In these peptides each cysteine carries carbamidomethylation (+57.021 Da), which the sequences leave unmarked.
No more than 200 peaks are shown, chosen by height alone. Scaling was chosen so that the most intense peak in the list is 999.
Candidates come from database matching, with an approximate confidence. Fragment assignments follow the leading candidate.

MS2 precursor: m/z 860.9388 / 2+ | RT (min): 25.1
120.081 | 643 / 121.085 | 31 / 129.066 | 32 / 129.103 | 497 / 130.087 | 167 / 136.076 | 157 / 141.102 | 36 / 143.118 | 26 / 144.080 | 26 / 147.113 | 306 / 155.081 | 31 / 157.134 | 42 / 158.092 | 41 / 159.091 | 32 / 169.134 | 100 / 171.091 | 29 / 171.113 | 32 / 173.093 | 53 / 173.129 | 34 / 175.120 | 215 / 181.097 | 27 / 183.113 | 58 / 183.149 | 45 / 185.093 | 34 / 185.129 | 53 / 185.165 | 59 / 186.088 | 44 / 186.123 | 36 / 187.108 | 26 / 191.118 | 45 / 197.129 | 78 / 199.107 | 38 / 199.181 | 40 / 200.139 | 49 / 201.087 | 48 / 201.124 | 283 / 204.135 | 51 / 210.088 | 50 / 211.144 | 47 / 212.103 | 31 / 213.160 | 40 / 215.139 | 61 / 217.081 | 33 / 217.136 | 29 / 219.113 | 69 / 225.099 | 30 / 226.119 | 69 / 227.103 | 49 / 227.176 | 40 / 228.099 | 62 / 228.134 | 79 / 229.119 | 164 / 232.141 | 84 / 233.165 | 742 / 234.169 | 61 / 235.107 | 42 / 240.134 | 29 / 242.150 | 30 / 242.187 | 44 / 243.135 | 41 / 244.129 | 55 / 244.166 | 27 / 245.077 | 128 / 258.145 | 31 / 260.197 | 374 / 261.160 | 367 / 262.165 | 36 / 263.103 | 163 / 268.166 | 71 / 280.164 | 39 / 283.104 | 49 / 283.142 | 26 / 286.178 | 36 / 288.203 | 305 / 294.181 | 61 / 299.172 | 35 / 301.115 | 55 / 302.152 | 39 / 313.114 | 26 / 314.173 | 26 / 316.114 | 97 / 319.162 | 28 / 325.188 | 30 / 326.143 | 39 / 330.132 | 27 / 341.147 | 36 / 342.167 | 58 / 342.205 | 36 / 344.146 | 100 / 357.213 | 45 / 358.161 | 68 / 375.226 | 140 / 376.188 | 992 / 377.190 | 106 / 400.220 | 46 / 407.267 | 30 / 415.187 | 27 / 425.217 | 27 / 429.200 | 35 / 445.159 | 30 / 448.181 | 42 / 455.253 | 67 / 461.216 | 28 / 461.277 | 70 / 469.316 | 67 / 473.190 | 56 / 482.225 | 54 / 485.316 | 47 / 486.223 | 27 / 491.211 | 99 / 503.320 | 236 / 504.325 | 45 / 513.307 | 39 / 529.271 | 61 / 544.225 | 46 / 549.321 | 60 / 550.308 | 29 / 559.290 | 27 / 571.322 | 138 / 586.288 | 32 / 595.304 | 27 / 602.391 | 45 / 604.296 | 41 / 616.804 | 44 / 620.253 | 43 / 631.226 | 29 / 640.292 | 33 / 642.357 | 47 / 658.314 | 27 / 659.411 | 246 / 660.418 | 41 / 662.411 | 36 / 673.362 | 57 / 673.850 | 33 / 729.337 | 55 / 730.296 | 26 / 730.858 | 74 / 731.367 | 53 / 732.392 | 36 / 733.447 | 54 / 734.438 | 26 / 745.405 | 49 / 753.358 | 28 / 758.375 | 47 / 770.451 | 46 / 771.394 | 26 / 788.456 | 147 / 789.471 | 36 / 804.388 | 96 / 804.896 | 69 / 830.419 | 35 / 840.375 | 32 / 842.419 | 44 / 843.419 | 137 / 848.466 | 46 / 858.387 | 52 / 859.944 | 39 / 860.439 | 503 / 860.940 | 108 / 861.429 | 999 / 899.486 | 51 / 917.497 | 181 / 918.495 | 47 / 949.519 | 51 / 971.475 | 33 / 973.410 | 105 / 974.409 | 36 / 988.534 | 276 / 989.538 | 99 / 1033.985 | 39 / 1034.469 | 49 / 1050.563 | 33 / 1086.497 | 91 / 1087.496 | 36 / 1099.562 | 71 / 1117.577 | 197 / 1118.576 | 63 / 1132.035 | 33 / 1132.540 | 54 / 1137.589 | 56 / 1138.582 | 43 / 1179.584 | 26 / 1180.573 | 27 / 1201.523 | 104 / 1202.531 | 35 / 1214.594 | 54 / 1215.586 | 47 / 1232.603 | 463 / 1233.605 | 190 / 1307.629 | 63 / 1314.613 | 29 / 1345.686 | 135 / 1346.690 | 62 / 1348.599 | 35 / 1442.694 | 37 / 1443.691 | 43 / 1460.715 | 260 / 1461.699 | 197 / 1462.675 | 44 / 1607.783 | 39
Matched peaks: 120.081 imm(F) | 121.085 imm(F) iso1 | 129.103 y1-H2O | 130.087 y1-NH3 | 147.113 y1 | 173.093 EA-CO internal | 201.087 EA internal | 201.124 DI-CO internal | 217.081 DE-CO internal | 229.119 DI internal | 233.165 a2 | 234.169 a2 iso1 | 235.107 FD-CO internal | 242.187 y2-H2O | 244.129 KD internal | 245.077 DE internal | 260.197 y2 | 261.160 b2 | 262.165 b2 iso1 | 263.103 FD internal | 316.114 DEA internal | 330.132 EAE internal | 344.146 DID internal | 357.213 y3-H2O | 358.161 IDE internal | 375.226 y3 | 376.188 b3 | 377.190 b3 iso1 | 400.220 GVKD internal | 429.200 IDEA internal | 445.159 DEAE internal | 473.190 DIDE internal | 491.211 FDID internal | 503.320 y4 | 504.325 y4 iso1 | 559.290 y10++ | 586.288 b5-H2O | 602.391 y5 | 604.296 b5 | 616.804 y11++ | 659.411 y6 | 660.418 y6 iso1 | 730.858 y13++ | 788.456 y7 | 860.940 precursor++ | 899.486 y8-H2O | 917.497 y8 | 918.495 y8 iso1 | 988.534 y9 | 989.538 y9 iso1 | 1099.562 y10-H2O | 1117.577 y10 | 1118.576 y10 iso1 | 1214.594 y11-H2O | 1215.586 y11-H2O iso1 | 1232.603 y11 | 1233.605 y11 iso1 | 1345.686 y12 | 1346.690 y12 iso1 | 1442.694 y13-H2O | 1443.691 y13-H2O iso1 | 1460.715 y13 | 1607.783 y14
Rank 1: IFDIDEAEEGVKDLK (99%)
Mass error: +3.7 ppm
Bonds covered: 14 of 14
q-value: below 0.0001
From protein: Eukaryotic translation initiation factor 2 subunit 2 (EIF2S2, P20042)
Location: 88-102
Organism: Homo sapiens
Stretches of unproven order: none

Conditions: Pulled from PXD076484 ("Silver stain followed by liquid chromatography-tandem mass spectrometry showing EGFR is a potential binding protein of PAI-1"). Biological source: Homo sapiens. The sample: strain: Panc-1; material: pancreatic ductal adenocarcinoma cells; treatment: pull-down with bait Flag-PAI-1; extract: anti-Flag immunoprecipitate. The digestion used trypsin. Instrument used: Q Exactive Plus. Fragmentation used: HCD.